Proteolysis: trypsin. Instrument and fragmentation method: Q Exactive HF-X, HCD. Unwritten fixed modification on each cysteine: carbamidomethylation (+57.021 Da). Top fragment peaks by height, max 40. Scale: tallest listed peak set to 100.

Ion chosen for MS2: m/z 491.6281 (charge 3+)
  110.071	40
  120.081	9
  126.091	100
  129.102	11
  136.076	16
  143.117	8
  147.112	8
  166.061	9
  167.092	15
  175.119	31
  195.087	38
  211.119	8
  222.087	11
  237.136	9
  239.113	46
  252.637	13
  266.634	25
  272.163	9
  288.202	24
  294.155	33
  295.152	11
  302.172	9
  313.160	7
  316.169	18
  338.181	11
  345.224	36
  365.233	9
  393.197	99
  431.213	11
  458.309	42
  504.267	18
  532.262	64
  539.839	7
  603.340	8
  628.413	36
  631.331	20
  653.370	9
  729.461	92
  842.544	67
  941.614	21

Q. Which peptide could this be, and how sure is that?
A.
1) THVGHVLTK[Acetyl]LGLR, firm

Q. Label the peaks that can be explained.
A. imm(H) (110.071), imm(K(ac)-NH3) (126.091), imm(K(ac)) (143.117), int GH-CO (167.092), y1 (175.119), int GH (195.087), a2 (211.119), int HV (237.136), b2 (239.113), b5++ (266.634), y2 (288.202), int HVG (294.155), b6++ (316.169), b3 (338.181), y3 (345.224), y6++ (365.233), int HVGH (431.213), y4 (458.309), a5 (504.267), b5 (532.262), y9++ (539.839), a6 (603.340), y5 (628.413), b6 (631.331), y6 (729.461), y7 (842.544), y8 (941.614)